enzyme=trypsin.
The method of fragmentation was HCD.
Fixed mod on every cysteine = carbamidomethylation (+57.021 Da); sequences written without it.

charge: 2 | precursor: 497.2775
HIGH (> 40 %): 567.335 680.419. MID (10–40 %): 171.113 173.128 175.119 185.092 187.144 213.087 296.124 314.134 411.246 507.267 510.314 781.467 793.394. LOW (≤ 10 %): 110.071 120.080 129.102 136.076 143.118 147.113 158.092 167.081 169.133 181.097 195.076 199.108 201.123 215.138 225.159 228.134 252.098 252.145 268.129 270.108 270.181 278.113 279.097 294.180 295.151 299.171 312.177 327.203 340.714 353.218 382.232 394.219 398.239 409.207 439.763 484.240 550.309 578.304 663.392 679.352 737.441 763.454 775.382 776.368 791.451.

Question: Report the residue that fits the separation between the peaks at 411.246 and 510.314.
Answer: They sit 99.068 apart, and that matches valine (V) (residue mass 99.068).

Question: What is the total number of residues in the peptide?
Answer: Length: 9 residues.

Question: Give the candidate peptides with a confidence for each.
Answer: DPTLGVVHR, 0.99

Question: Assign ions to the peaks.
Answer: immonium H 110.071; internal-LG-CO 143.118; y(1)-NH3 158.092; internal-LG 171.113; y(1) 175.119; internal-PT-H2O 181.097; a(2) 185.092; internal-TL-CO 187.144; b(2)-H2O 195.076; internal-PT 199.108; b(2) 213.087; internal-TL 215.138; internal-LGV 270.181; y(2)-NH3 295.151; b(3)-H2O 296.124; y(2) 312.177; b(3) 314.134; y(6)(2+) 340.714; y(7)-H2O(2+) 382.232; y(3)-NH3 394.219; b(4)-H2O 409.207; y(3) 411.246; y(8)(2+) 439.763; b(5) 484.240; y(4) 510.314; y(5)-NH3 550.309; y(5) 567.335; y(6)-NH3 663.392; y(6) 680.419; y(7)-H2O 763.454; y(7) 781.467